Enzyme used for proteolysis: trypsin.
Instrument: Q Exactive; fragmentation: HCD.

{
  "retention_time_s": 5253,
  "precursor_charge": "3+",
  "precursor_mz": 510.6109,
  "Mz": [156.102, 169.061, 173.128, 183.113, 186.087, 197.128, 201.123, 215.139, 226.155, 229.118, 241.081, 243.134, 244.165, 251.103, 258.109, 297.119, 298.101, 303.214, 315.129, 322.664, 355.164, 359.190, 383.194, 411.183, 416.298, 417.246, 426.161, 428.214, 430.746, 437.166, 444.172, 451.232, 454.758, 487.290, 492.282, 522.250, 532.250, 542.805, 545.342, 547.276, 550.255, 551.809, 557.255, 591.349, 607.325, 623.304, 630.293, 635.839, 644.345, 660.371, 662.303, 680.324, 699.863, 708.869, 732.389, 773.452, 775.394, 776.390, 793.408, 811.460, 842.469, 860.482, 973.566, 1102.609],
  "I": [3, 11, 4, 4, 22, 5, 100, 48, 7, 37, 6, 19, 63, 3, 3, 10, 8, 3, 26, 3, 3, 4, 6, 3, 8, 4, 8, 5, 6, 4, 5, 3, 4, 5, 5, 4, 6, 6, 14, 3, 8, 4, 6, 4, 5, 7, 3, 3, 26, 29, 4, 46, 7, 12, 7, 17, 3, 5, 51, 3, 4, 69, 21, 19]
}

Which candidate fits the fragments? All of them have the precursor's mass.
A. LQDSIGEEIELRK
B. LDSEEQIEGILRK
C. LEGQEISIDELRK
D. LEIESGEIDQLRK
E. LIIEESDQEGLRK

Choice C, LEGQEISIDELRK. The counts of b and y ions that match are 4 for A, 4 for B, 16 for C, 5 for D and 3 for E.

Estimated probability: 0.99
Annotated peaks: 860.482 y7 | 215.139 a2 | 660.371 y5 | 315.129 int. EGQ | 644.345 y11++ | 973.566 y8 | 243.134 b2 | 1102.609 y9 | 773.452 y6 | 545.342 y4 | 708.869 y12++ | 297.119 int. EGQ-H2O | 416.298 y3 | 699.863 y12-H2O++ | 430.746 y7++ | 557.255 b5 | 542.805 y9-H2O++ | 487.290 y8++ | 607.325 y10-NH3++ | 444.172 int. EGQE | 428.214 b4 | 551.809 y9++ | 842.469 y7-H2O | 411.183 b4-NH3 | 303.214 y2 | 635.839 y11-NH3++